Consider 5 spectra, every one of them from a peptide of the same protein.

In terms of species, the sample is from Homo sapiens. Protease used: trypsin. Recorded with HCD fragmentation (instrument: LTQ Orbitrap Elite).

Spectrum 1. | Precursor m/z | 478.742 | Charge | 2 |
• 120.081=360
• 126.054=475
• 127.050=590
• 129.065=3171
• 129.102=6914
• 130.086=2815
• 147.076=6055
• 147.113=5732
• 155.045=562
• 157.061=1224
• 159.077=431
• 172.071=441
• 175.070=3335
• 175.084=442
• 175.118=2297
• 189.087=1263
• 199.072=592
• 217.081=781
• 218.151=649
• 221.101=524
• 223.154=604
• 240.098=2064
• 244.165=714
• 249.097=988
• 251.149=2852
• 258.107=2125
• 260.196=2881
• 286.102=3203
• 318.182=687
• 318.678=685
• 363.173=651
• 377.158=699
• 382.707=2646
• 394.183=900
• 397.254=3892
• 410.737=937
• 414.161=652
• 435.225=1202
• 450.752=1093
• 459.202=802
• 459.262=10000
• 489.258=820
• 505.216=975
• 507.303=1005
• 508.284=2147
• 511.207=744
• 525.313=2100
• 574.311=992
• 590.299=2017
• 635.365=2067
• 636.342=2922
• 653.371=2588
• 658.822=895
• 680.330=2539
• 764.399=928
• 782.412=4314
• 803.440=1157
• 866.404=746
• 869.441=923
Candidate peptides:
1. SSEQQHLK | 0.99
Peak identities: 129.102: y1-H2O+, 147.076: a2+, 147.113: y1+, 782.412: y6+, 397.254: y3+, 175.070: b2+, 286.102: b3-H2O+, 636.342: y5-NH3+, 260.196: y2+, 251.149: HL internal, 130.086: y1-NH3+, 382.707: y6-H2O++, 653.371: y5+, 508.284: y4-NH3+, 258.107: EQ internal, 525.313: y4+, 240.098: EQ-H2O internal, 189.087: SE-CO internal, 157.061: b2-H2O+, 435.225: y7++, 507.303: y4-H2O+, 764.399: y6-H2O+, 869.441: y7+, 394.183: QQH internal, 217.081: SE internal, 318.678: y5-NH3++, 414.161: b4-H2O+, 223.154: HL-CO internal, 199.072: SE-H2O internal

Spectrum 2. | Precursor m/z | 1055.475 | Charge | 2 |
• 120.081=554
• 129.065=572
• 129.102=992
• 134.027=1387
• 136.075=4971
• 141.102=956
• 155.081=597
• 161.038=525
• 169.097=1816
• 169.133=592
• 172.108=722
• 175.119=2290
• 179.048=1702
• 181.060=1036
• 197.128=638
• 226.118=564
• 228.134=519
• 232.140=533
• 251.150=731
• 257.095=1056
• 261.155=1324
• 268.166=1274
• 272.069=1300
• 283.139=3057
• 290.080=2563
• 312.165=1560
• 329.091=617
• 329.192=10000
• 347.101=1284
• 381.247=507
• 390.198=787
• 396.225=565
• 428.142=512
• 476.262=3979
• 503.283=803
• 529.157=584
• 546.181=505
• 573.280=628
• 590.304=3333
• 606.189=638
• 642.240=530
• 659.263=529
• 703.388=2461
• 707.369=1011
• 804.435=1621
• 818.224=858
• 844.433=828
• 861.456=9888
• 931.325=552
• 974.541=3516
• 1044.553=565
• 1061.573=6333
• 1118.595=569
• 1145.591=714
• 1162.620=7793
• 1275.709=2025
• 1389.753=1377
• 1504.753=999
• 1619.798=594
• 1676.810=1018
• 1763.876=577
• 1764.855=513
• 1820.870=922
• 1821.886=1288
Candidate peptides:
1. C[Carbamidomethyl]Q[Deamidated]GSGDDNLTSLGTLNFPGR | 0.99
Peak identities: 329.192: y3+, 861.456: y8+, 1162.620: y11+, 1061.573: y10+, 476.262: y4+, 974.541: y9+, 590.304: y5+, 290.080: b2+, 703.388: y6+, 175.119: y1+, 1275.709: y12+, 804.435: y7+, 312.165: y3-NH3+, 1389.753: y13+, 272.069: b2-H2O+, 1821.886: y18+ 13C, 347.101: b3+, 1676.810: y16+, 1820.870: y18+, 818.224: b8-NH3+, 844.433: y8-NH3+, 1145.591: y11-NH3+, 573.280: y5-NH3+, 329.091: b3-H2O+, 155.081: PG internal, 1619.798: y15+, 1044.553: y10-NH3+, 120.081: imm F, 232.140: y2+, 228.134: NL internal

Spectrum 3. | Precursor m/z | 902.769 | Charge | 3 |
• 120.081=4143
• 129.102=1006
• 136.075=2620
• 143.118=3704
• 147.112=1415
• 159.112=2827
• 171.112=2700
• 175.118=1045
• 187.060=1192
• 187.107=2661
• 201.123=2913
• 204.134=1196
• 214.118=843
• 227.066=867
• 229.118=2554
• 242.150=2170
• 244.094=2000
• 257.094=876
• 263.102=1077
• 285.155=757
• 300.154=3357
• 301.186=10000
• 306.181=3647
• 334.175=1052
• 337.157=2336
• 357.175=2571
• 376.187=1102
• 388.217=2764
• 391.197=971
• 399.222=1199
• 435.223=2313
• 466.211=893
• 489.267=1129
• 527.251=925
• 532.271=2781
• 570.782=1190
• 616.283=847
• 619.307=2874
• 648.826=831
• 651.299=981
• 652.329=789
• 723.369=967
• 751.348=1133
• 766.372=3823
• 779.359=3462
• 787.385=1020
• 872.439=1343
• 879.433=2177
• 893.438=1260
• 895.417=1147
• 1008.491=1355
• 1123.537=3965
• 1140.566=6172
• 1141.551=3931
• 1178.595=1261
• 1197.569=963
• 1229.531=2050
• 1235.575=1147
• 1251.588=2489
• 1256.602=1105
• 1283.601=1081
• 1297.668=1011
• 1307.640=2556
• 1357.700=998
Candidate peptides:
1. [Carbamidomethyl]-LYTTDQSTFDILQDLEFSSGSPGK | 0.90
Peak identities: 301.186: y3+, 120.081: imm F, 1123.537: y11+, 766.372: y8+, 143.118: a1+, 306.181: a2+, 779.359: b6+, 201.123: DI-CO internal, 619.307: y7+, 532.271: y6+, 388.217: y4+, 171.112: b1+, 187.107: y2-NH3+, 136.075: imm Y, 357.175: LQD internal, 229.118: DI internal, 1251.588: y12+, 435.223: b3+, 242.150: LQ internal, 1229.531: b10+, 244.094: DQ internal, 147.112: y1+, 1008.491: y10+, 204.134: y2+, 895.417: y9+, 489.267: FDIL internal, 376.187: FDI internal, 263.102: FD internal, 334.175: b2+, 129.102: y1-H2O+, 651.299: b5+, 214.118: y5-H2O++

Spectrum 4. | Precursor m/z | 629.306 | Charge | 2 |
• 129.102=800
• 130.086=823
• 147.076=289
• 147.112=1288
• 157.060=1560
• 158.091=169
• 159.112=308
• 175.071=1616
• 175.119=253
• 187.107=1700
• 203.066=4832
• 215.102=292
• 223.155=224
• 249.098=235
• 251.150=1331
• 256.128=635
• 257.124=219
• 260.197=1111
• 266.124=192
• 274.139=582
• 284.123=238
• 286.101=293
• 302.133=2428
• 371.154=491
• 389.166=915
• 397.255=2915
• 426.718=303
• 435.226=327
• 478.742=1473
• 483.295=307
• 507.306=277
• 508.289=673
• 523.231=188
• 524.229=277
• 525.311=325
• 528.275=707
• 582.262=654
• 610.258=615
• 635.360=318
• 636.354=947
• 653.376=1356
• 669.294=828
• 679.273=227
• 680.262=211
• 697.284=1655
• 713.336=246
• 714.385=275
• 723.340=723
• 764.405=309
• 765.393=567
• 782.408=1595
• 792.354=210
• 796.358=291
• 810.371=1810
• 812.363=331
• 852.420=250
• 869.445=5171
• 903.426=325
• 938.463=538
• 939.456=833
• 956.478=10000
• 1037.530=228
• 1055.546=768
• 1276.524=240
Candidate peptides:
1. SDVSSEQQHLK | 0.99
Peak identities: 956.478: y8+, 869.445: y7+, 203.066: b2+, 397.255: y3+, 302.133: b3+, 187.107: VS internal, 175.071: a2+, 782.408: y6+, 478.742: y8++, 653.376: y5+, 251.150: HL internal, 147.112: y1+, 260.197: y2+, 389.166: b4+, 939.456: y8-NH3+, 130.086: y1-NH3+, 129.102: y1-H2O+, 1055.546: y9+, 528.275: y9++, 508.289: y4-NH3+, 274.139: a3+, 765.393: y6-NH3+, 938.463: y8-H2O+, 371.154: b4-H2O+, 435.226: y7++, 525.311: y4+, 764.405: y6-H2O+, 159.112: VS-CO internal, 215.102: DV internal, 852.420: y7-NH3+, 284.123: b3-H2O+, 1037.530: y9-H2O+, 223.155: HL-CO internal, 257.124: QQ internal, 266.124: QH internal

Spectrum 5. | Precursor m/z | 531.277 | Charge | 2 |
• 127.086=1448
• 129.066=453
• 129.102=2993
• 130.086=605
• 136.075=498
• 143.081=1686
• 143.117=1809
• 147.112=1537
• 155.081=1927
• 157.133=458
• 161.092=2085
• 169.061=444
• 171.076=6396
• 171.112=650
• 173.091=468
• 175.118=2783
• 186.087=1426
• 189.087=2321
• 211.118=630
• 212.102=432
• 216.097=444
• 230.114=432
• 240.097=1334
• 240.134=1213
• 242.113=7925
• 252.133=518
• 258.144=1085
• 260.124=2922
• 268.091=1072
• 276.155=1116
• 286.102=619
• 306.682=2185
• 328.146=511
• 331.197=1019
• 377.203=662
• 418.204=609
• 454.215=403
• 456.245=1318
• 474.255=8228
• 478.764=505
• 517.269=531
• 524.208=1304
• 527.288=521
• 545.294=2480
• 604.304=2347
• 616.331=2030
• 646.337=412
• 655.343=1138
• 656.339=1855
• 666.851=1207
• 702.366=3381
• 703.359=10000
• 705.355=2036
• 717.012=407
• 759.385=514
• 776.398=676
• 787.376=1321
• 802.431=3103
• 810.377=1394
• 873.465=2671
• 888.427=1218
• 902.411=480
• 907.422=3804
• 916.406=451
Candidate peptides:
1. STAVSAAPTEK | 0.99
Peak identities: 703.359: y7+, 474.255: y4+, 242.113: b3-H2O+, 171.076: b2-H2O+, 802.431: y8+, 129.102: y1-H2O+, 260.124: b3+, 873.465: y9+, 545.294: y5+, 189.087: b2+, 161.092: a2+, 616.331: y6+, 155.081: TA-H2O internal, 143.117: AV-CO internal, 143.081: AA internal, 147.112: y1+, 456.245: y4-H2O+, 240.134: AAP internal, 276.155: y2+, 258.144: y2-H2O+, 377.203: y3+, 171.112: AV internal, 130.086: y1-NH3+, 527.288: y5-H2O+, 173.091: TA internal, 230.114: SAA internal, 212.102: SAA-H2O internal

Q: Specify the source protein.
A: Glucocorticoid receptor (NR3C1, P04150).

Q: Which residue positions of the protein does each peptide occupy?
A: STAVSAAPTEK (144-154), SDVSSEQQHLK (161-171), SSEQQHLK (164-171), LYTTDQSTFDILQDLEFSSGSPGK (183-206), CQGSGDDNLTSLGTLNFPGR (367-386).

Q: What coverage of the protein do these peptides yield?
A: In residues: 66 of 777, or 8%.